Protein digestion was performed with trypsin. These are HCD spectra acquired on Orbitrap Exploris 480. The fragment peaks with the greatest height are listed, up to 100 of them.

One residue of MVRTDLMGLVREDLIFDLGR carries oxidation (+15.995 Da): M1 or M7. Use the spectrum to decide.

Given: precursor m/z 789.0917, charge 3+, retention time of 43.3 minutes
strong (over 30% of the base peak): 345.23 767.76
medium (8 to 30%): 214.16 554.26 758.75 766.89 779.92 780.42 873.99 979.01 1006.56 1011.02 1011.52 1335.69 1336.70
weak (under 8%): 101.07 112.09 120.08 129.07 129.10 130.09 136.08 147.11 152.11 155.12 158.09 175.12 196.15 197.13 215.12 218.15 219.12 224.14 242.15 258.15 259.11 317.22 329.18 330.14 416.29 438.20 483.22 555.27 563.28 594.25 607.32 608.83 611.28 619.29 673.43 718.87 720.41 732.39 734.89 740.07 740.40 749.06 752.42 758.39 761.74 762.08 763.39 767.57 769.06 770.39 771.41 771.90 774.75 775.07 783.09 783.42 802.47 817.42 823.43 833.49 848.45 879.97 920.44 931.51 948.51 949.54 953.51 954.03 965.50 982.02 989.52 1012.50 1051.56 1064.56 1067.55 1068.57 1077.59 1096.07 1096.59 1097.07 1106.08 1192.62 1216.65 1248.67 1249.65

The position is M1, as in M[Oxidation]VRTDLMGLVREDLIFDLGR. b5 at 619.29, y15 2+ at 873.99 and y17 2+ at 982.02 will fit M1 but will not fit M7.

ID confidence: very high, 99%
Interpreted peaks: parent-CH4SO 3+ 767.76, y3 345.23, b17 2+ isotope 1011.52, b17 2+ 1011.02, b13 2+ 766.89, y15 2+ 873.99, y7 833.49, parent-NH3 3+ 783.42, b5 619.29, y1 175.12, y17 2+ 982.02, parent-H2O 3+ 783.09, y5 607.32, b14 2+ 823.43, y18-NH3 2+ 1051.56, b15 2+ 879.97, F immonium 120.08, b8 920.44, y19 3+ isotope 740.40, y10-NH3 1216.65, y8 948.51, y2-NH3 215.12, R-NH3 immonium 112.09, y1-NH3 158.09, y6 720.41, b18 2+ 1067.55, b19 2+ 1096.07, y19 3+ 740.07, y16 2+ 931.51, a2 219.12, y10-NH3 2+ 608.83, b16 2+ 953.51
Looks chimeric with: QISGNAGFEGSIVVAK (2+, m/z 788.93): y1 147.11, y2 218.15, b2 242.15, y3 317.22, b3 329.18, y4 416.29, y7 673.43, y8 802.47, y9 949.54, y10 1006.56, y13 1248.67, y14 1335.69